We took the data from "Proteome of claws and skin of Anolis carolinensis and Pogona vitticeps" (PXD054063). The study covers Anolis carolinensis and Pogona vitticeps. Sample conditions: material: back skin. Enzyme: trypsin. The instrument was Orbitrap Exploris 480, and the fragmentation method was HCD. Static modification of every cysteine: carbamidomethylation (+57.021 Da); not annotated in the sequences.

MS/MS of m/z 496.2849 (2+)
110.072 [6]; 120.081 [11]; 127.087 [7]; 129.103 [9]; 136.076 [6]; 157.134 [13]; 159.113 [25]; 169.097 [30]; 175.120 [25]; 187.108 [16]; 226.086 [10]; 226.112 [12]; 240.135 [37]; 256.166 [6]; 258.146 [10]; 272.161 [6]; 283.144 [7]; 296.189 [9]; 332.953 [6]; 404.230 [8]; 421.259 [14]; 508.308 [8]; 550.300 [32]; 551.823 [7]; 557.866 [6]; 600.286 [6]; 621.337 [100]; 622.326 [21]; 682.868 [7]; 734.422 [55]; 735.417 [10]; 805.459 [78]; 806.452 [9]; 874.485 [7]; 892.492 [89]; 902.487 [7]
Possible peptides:
#1 VSALAEFVR	0.99
Theoretical neutral mass: 990.5498 Da
Matched intensity: 77%
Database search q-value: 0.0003
Source protein: Protein CutA isoform X1 (CUTA, A0ABM5FF83)
Location: 112-120
Measured neutral mass: 990.555 Da
Order not shown by the fragments: F7-V8
Fragment matches:
175.120: y1
421.259: y3
550.300: y4
621.337: y5
734.422: y6
805.459: y7
892.492: y8
187.108: b2
258.146: b3
404.230: y3-NH3
874.485: y8-H2O
169.097: b2-H2O
240.135: b3-H2O
159.113: a2
256.166: internal ALA
272.161: internal SAL
120.081: immonium F